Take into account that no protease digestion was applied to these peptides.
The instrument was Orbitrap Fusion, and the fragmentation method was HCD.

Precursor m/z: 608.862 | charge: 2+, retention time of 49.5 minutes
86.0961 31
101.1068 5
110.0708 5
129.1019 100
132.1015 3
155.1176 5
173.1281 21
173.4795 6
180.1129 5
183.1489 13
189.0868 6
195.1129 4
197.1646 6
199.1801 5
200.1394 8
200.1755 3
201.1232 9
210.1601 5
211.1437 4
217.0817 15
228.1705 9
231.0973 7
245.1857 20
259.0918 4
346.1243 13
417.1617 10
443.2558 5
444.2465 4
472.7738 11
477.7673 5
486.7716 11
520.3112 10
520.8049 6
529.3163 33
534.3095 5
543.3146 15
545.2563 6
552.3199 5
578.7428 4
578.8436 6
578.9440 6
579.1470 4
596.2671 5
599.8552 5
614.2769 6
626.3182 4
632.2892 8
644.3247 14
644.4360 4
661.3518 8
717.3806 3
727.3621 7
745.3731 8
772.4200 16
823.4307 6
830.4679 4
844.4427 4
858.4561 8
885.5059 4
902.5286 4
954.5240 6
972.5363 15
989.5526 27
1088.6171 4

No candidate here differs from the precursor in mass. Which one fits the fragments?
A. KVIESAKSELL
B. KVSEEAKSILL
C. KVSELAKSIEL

B, peptide KVSEEAKSILL. b and y ions that find a matching peak: 8 for A, 12 for B and 7 for C.

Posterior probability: 95%
Matched peaks: 86.0961 is immonium L/I | 101.1068 is a1 | 132.1015 is y1 | 200.1755 is a2 | 210.1601 is b2-H2O | 211.1437 is b2-NH3 | 228.1705 is b2 | 245.1857 is y2 | 346.1243 is internal SEE | 417.1617 is internal SEEA | 444.2465 is b4 | 477.7673 is b9-H2O^2+ | 486.7716 is b9^2+ | 534.3095 is b10-H2O^2+ | 543.3146 is b10^2+ | 599.8552 is precursor-H2O^2+ | 626.3182 is b6-H2O | 644.3247 is b6 | 644.4360 is y6 | 772.4200 is b7 | 954.5240 is b9-H2O | 972.5363 is b9 | 989.5526 is y9 | 1088.6171 is y10